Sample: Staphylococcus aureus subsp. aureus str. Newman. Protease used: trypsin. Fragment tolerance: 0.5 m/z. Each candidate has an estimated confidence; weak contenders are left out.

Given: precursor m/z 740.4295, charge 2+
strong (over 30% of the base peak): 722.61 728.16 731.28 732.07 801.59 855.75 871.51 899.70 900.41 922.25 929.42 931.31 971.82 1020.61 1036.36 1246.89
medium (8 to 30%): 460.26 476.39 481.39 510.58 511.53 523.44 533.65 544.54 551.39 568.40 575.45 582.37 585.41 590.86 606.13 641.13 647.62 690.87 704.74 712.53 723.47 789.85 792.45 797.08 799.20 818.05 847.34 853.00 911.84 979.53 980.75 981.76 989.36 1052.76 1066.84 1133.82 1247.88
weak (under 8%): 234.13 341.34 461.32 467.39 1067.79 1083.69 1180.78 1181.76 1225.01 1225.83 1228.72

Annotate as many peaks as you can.
precursor-18^2 731.28; b9 1020.61; y8 929.42; b11 1246.89; y7 801.59; y11^2 647.62; y4 460.26; y12^2 690.87; b10 1133.82; y10^2 590.86; y5 575.45; b7 792.45; y9 1066.84; b5 551.39; a5 523.44; b11 M+1 1247.88; y10 1180.78; y10 M+1 1181.76; b11-18 1228.72; y4 M+1 461.32; y9 M+1 1067.79; y2 234.13

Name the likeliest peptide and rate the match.
VSLNHQILDLLSK - 99%